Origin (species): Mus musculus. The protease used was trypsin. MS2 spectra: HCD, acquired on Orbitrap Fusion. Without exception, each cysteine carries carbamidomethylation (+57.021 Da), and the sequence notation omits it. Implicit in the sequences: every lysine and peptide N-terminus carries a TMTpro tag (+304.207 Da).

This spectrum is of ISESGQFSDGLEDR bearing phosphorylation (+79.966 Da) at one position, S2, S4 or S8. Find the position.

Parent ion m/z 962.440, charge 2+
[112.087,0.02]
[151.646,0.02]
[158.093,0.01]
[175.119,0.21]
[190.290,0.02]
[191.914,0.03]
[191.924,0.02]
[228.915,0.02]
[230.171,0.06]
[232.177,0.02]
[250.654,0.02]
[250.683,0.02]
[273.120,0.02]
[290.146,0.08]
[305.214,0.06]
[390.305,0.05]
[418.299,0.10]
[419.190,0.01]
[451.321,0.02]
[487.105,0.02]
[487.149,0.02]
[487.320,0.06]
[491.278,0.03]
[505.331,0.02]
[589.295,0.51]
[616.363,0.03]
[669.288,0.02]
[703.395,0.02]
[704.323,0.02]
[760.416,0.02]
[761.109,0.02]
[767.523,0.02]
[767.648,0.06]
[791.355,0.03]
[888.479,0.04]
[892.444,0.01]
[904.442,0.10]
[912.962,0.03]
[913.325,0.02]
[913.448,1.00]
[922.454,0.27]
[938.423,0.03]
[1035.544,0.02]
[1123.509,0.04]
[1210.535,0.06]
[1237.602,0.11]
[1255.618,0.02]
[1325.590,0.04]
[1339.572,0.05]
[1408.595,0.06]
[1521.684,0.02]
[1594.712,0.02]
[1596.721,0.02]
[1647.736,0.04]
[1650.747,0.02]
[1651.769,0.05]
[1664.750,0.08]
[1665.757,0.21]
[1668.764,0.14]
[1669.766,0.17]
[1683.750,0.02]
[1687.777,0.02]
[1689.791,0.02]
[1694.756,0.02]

Modified at S2: IS(ph)ESGQFSDGLEDR. Supporting ion data: y11 at 1210.535 and y12 at 1339.572. Fit: S2, not S4. There is a fit between y10 at 1123.509, y11 at 1210.535 and y12 at 1339.572 and S2, and none between y10 at 1123.509, y11 at 1210.535 and y12 at 1339.572 and S8.

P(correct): 98%
Fragment assignments:
R-NH3 immonium	112.087
y1-NH3	158.093
y1	175.119
y2-NH3	273.120
y2	290.146
intact tag	305.214
a1	390.305
b1	418.299
y3	419.190
b2-H3PO4	487.320
y5	589.295
b3-H3PO4	616.363
b4-H3PO4	703.395
y6	704.323
b5-H3PO4	760.416
y7	791.355
b6-H3PO4	888.479
parent-H3PO4++	913.448
y8	938.423
b7-H3PO4	1035.544
y10	1123.509
y11	1210.535
b9-H3PO4	1237.602
y12	1339.572
y13-H3PO4	1408.595
b13-H3PO4	1651.769